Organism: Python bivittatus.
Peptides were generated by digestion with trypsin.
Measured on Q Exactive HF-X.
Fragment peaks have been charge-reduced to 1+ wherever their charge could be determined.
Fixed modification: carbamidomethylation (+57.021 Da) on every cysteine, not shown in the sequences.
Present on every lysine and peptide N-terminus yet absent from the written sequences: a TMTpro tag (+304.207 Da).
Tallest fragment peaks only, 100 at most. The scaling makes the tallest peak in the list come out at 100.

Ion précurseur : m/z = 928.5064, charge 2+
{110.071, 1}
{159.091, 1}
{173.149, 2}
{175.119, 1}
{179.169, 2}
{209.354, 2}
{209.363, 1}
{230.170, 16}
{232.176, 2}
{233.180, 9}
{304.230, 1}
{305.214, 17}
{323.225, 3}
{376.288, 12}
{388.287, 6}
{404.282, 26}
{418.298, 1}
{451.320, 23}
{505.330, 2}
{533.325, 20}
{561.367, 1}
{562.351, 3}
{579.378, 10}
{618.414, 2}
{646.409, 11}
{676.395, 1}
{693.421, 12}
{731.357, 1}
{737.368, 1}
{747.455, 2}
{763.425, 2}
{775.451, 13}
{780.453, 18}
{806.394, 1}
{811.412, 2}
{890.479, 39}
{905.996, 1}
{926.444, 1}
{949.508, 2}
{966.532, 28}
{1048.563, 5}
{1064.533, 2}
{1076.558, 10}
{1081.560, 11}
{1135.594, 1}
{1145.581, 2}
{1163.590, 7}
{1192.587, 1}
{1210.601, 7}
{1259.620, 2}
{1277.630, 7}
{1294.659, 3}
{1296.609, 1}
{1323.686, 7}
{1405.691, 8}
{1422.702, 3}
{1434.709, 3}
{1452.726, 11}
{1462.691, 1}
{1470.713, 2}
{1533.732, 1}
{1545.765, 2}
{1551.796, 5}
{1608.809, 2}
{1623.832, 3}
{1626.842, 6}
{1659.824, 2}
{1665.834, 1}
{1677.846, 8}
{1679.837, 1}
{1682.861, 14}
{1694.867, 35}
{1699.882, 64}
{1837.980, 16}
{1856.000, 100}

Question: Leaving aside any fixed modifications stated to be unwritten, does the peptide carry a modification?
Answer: No modification to report.

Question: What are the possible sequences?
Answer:
1) VELEDWSNQK (99%)

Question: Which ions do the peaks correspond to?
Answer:
y1	451.32
y2	579.38
y3	693.42
y4	780.45
y5	966.53
y6	1081.56
y7	1210.60
y8	1323.69
y9	1452.73
b1	404.28
b2	533.33
b3	646.41
b4	775.45
b5	890.48
b6	1076.56
b7	1163.59
b8	1277.63
b9	1405.69
y2-H2O	561.37
y2-NH3	562.35
y3-NH3	676.40
y4-NH3	763.43
y5-NH3	949.51
y6-NH3	1064.53
y7-H2O	1192.59
y9-H2O	1434.71
b7-H2O	1145.58
b8-H2O	1259.62
a1	376.29
a2	505.33
a3	618.41
a4	747.46
a6	1048.56
a7	1135.59
p	1856.00
W immonium	159.09
whole tag	305.21

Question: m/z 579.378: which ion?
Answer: At m/z 579.378: y2, corresponding to the last 2 residues (QK), charge 1+.

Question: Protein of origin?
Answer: Fibrinogen gamma chain (FGG, A0A9F3QUW8), residues 269 to 278.

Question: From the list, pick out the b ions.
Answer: b1, b2, b3, b4, b5, b6, b7, b8 and b9.

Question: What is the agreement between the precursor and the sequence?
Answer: +0.5 ppm, based on a calculated m/z of 928.5059.